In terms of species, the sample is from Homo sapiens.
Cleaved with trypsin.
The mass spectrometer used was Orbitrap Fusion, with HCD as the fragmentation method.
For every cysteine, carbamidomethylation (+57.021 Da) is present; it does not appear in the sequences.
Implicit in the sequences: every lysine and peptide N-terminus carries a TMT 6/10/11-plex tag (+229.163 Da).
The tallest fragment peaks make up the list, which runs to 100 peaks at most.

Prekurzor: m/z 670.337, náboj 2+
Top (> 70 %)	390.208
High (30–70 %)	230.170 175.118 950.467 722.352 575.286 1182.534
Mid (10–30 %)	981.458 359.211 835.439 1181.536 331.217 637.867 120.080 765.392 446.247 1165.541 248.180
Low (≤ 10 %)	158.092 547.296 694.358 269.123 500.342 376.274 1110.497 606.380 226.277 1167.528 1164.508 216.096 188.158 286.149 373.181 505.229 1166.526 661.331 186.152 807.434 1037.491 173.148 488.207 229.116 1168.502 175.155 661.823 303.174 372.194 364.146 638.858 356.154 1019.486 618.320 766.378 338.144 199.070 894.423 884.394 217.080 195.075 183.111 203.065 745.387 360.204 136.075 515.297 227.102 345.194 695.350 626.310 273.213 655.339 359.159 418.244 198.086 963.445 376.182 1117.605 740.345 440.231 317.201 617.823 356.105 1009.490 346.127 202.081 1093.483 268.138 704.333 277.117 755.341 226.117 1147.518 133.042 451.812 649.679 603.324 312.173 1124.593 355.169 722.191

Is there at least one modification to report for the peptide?
None to report.

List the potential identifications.
1) ESEFIDSQR, confident, 99%

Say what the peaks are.
120.080 [immonium F], 158.092 [y1-NH3], 175.118 [y1], 198.086 [int. SQ-H2O], 199.070 [int. SE-H2O], 203.065 [int. DS], 216.096 [int. SQ], 217.080 [int. SE], 229.116 [int. ID], 230.170 [intact tag], 277.117 [int. EF], 286.149 [y2-NH3], 303.174 [y2], 331.217 [a1], 359.211 [b1], 364.146 [int. SEF], 372.194 [y3-H2O], 373.181 [y3-NH3], 390.208 [y3], 418.244 [a2], 446.247 [b2], 488.207 [y4-NH3], 505.229 [y4], 547.296 [a3], 575.286 [b3], 618.320 [y5], 661.331 [precursor-H2O 2+], 661.823 [precursor-NH3 2+], 694.358 [a4], 704.333 [b4-H2O], 722.352 [b4], 765.392 [y6], 835.439 [b5], 894.423 [y7], 950.467 [b6], 963.445 [y8-H2O], 981.458 [y8], 1019.486 [b7-H2O], 1037.491 [b7], 1165.541 [b8]